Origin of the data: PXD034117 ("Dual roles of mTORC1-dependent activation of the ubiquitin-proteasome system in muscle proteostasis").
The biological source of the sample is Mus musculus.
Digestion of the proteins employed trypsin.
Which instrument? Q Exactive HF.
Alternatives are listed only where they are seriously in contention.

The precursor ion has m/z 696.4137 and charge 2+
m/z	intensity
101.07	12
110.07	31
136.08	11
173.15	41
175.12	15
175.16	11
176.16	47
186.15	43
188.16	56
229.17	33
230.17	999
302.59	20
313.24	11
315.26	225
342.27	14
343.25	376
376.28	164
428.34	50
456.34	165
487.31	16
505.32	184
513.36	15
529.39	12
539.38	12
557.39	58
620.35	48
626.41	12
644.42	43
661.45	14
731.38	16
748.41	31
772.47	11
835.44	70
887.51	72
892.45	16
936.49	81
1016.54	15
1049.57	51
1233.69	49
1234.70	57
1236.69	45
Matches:
1. [TMT6plex]-LITSQDEK[TMT6plex]: secure
Monoisotopic mass: 1390.8073 Da
Mass error: +4.0 ppm
Observed mass: 1390.813 Da
Peak identities:
- y1, 376.28
- y2, 505.32
- y3, 620.35
- y4, 748.41
- y5, 835.44
- y6, 936.49
- y7, 1049.57
- b1, 343.25
- b2, 456.34
- b3, 557.39
- b4, 644.42
- b5, 772.47
- b6, 887.51
- b7, 1016.54
- y2-H2O, 487.31
- y4-NH3, 731.38
- b3-H2O, 539.38
- b4-H2O, 626.41
- a1, 315.26
- a2, 428.34
- a3, 529.39
- immonium Q, 101.07
- intact tag, 230.17